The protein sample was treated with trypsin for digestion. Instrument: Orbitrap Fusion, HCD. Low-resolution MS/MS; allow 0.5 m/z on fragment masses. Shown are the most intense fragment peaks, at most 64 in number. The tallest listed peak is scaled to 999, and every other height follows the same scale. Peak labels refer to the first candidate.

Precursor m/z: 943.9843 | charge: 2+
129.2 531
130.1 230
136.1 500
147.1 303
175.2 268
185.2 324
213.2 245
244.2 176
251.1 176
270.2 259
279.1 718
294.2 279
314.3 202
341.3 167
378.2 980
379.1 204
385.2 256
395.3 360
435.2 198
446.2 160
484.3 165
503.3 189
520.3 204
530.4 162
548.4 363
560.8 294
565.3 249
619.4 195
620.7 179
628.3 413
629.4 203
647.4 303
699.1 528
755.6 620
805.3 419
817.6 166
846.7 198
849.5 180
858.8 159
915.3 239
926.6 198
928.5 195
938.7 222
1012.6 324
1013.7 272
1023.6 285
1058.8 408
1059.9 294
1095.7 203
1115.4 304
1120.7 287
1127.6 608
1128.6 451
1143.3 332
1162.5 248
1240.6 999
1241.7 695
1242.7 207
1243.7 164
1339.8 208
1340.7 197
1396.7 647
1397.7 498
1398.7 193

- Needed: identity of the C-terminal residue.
  Lysine, written K.

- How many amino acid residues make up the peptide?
  Residues: 17.

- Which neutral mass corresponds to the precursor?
  It comes to 1885.954 Da, via (m/z − 1.00728) × 2.

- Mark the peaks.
  y1 +K at 147.1; y2 +F at 294.2; y3 +T at 395.3; y5 +AV at 565.3; y9 at 1012.6; y10 +D at 1127.6; y11 +I at 1240.6; y12 +V at 1339.8; y13 +G at 1396.7; y13 2+ at 699.1; y14 2+ +L at 755.6; y15 2+ +V at 805.3; b2 +YD at 279.1; b3 +V at 378.2; b5 +LG at 548.4; b6 +V at 647.4; y1-H2O at 129.2; b5-H2O at 530.4; a2 at 251.1; a5 at 520.3; a6 at 619.4; b3 M+1 at 379.1; y10 M+1 at 1128.6; y11 M+1 at 1241.7; y12 M+1 at 1340.7; y13 M+1 at 1397.7

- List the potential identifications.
  YDVLGVIDSCKEAVTFK (prob. 99%)

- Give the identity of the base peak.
  The ion observed at m/z 1240.6 is y11. It represents the last 11 residues (IDSCKEAVTFK), charge 1+.

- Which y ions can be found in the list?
  y1, y2, y3, y5, y9, y10, y11, y12, y13, y14 and y15.

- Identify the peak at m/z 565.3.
  m/z 565.3 = y5; the last 5 residues (AVTFK), charge 1+.

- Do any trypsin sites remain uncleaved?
  n = 1; after K11.